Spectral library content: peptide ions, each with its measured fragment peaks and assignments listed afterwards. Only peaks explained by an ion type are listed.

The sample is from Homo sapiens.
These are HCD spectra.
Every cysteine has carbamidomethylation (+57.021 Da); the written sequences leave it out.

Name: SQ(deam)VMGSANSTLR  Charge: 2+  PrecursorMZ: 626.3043
175.120 5 y1
187.145 3 int. TL-CO
189.071 2 int. MG
189.088 21 a2
199.072 1 b2-H2O
203.122 13 int. VM-CO
215.140 5 int. TL
216.099 5 int. GSA
217.083 94 b2
231.117 8 int. VM
288.158 2 a3
288.202 2 y2
298.142 4 b3-H2O
316.151 66 b3
375.172 1 int. VMGS
389.252 4 y3
419.198 2 a4
429.184 1 b4-H2O
447.195 5 b4
476.285 6 y4
486.204 1 b5-H2O
518.270 5 y10^2+
590.327 13 y5
661.366 15 y6
748.398 18 y7
787.406 6 y8-H2O
788.399 6 y8-NH3
805.419 100 y8
918.454 3 y9-H2O
936.460 50 y9
1035.528 14 y10
Conf.: confident